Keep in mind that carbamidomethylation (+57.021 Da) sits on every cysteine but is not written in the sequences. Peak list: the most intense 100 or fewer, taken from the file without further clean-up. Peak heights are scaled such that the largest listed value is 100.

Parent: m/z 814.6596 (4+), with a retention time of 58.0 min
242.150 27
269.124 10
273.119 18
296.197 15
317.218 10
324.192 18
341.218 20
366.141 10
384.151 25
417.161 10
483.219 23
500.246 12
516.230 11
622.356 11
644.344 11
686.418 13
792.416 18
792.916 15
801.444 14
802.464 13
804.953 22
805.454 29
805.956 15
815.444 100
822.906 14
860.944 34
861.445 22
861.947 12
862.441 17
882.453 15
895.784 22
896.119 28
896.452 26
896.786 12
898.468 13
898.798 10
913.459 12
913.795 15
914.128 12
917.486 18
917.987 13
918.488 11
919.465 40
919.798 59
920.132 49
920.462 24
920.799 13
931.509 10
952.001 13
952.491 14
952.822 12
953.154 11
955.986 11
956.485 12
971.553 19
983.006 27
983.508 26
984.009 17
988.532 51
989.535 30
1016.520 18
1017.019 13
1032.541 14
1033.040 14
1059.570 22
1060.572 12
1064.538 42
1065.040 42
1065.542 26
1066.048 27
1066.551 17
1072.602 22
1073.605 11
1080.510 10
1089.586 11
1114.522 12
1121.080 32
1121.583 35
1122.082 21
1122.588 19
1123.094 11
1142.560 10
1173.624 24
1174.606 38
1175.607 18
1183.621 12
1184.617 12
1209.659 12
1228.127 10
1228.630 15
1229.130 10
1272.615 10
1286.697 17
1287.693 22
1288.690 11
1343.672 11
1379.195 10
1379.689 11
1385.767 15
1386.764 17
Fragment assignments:
269.124  b4-H2O
273.119  int(TGN)
384.151  b5-NH3
417.161  int(ATED)
483.219  b6-NH3
500.246  b6
686.418  y6
792.416  y15++
792.916  y15++ isotope
801.444  y7
860.944  y16++
861.445  y16++ isotope
861.947  y16++ 2nd isotope
895.784  y24+++
896.119  y24+++ isotope
896.452  y24+++ 2nd isotope
896.786  y24+++ 3rd isotope
917.486  y17++
917.987  y17++ isotope
918.488  y17++ 2nd isotope
919.465  y25+++
919.798  y25+++ isotope
920.132  y25+++ 2nd isotope
920.462  y25+++ 3rd isotope
952.491  y26+++
952.822  y26+++ isotope
953.154  y26+++ 2nd isotope
971.553  y9
983.006  y18++
983.508  y18++ isotope
984.009  y18++ 2nd isotope
1032.541  y19-CH4SO++
1033.040  y19-CH4SO++ isotope
1064.538  y19++
1065.040  y19++ isotope
1065.542  y19++ 2nd isotope
1066.048  y19++ 3rd isotope
1072.602  y10
1073.605  y10 isotope
1121.080  y20++
1121.583  y20++ isotope
1122.082  y20++ 2nd isotope
1122.588  y20++ 3rd isotope
1209.659  y11
1228.127  y22++
1228.630  y22++ isotope
1229.130  y22++ 2nd isotope
Plausible peptides:
1. GATGNVATEDVLYMLHGM(ox)GIHTGIDLEAVVR (prob. 99%)
Formula: C140H227N39O46S2 | Explained intensity: 52% | Backbone bonds with an ion: 15 of 30 | Order not shown by the fragments: G1-N5, T8-E9, D10-V11, G17-I20, G23-I24, L26-R31

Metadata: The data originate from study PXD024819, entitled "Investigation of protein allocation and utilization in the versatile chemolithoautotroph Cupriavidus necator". Sample species: Cupriavidus necator H16. The sample: strain: H16 (DSM 428); genome: GCA_000009285.2; material: whole cells; setting: chemostat steady state; medium: minimal medium, ammonium limitation (fructose carbon source); dilution rate: 0.20 per hour. Proteolytic enzyme: trypsin. Instrument and fragmentation method: Q Exactive HF, HCD.